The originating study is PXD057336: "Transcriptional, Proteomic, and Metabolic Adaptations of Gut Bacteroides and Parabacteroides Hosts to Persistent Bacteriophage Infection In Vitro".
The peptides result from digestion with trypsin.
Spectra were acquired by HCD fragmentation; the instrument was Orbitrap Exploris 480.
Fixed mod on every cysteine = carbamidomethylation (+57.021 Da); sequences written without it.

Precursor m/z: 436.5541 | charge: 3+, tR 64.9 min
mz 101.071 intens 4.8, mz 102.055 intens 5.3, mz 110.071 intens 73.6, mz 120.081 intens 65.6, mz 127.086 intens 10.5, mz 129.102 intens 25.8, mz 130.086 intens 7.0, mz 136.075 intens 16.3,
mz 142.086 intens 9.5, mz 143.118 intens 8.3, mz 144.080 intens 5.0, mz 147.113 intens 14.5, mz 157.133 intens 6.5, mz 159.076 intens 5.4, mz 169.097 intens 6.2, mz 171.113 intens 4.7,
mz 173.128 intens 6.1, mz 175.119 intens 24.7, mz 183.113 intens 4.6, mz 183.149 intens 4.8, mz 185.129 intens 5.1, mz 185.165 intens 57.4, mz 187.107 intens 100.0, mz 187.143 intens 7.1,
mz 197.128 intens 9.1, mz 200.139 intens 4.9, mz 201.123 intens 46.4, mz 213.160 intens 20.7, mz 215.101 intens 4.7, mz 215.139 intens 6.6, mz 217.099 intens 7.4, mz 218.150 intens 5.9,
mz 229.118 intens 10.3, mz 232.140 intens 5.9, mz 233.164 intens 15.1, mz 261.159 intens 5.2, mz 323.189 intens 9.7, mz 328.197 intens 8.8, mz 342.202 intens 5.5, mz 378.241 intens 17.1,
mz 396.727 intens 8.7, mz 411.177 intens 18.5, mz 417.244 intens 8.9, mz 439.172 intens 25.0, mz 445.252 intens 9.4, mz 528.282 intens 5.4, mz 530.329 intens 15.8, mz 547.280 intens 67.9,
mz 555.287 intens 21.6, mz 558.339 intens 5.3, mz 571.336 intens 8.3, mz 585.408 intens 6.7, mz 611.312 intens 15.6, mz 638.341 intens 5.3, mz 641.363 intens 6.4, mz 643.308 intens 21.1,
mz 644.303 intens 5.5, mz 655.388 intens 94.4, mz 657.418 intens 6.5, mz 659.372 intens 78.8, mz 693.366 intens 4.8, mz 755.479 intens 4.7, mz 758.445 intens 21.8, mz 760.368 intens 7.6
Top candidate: DVD(-h2o)GFHPINVGR
Reliability: 85%
Modified residues: dehydration on D3 | Molecular formula: C58H86N18O17 | Calculated mass: 1306.6418 Da | Matched intensity: 43% | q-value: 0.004 | Precursor neutral mass: 1306.640 Da | Residues the ladder does not order: D1-V2, D3-F5, N9-V10
Interpreted peaks:
* 175.119 = y1
* 232.140 = y2
* 445.252 = y4
* 558.339 = y5
* 655.388 = y6
* 328.197 = y6^2+
* 396.727 = y7^2+
* 547.280 = y10^2+
* 215.101 = b2
* 187.107 = a2
* 439.172 = internal D(-h2o)GFH
* 110.071 = imm. H
* 120.081 = imm. F